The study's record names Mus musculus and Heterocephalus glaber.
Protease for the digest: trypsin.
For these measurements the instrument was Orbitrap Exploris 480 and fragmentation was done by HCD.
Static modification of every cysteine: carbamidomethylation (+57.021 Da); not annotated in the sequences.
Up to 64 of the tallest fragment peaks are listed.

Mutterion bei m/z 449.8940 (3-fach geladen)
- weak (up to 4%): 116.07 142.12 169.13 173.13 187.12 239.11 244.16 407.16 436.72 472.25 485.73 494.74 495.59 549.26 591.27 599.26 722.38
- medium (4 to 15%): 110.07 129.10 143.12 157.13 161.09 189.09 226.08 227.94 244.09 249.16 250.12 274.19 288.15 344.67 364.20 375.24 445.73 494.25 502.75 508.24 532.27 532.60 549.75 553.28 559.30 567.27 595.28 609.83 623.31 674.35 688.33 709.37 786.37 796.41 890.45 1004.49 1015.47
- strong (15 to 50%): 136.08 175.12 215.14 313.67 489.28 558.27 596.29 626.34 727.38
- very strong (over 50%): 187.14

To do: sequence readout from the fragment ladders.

The precursor appears at m/z 449.8940 with charge 3+; its neutral mass is 1346.660 Da.

In the y series, reading runs from the C-terminus and begins at water plus a proton (19.018):
y1 175.12: +156.10 = R
y2 274.19: +99.07 = V
y3 375.24: +101.05 = T
y4 489.28: +114.04 = N
y5 626.34: +137.06 = H
y6 727.38: +101.04 = T
y7 890.45: +163.07 = Y
y8 1004.49: +114.04 = N
Mass difference, last y ion to MH+: 343.18 = a gap of unknown composition

These steps get as far as [gap 343.18]NYTHNTVR, leaving the gaps open.

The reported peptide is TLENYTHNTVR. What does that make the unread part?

- TLE: calculated 343.174, observed 343.18
Total: 1346.658 Da calculated, 1346.660 Da from the precursor.

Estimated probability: 99%
Assignments:
187.14 a2
626.34 y5
727.38 y6
489.28 y4
558.27 y9-H2O 2+
136.08 Imm-Y
175.12 y1
313.67 y5 2+
215.14 b2
567.27 y9 2+
502.75 y8 2+
890.45 y7
244.09 int(EN)
110.07 Imm-H
445.73 y7 2+
364.20 y6 2+
375.24 y3
709.37 y6-H2O
226.08 int(EN-H2O)
1004.49 y8
274.19 y2
239.11 int(TH)
407.16 int(ENY)
472.25 y4-NH3
436.72 y7-H2O 2+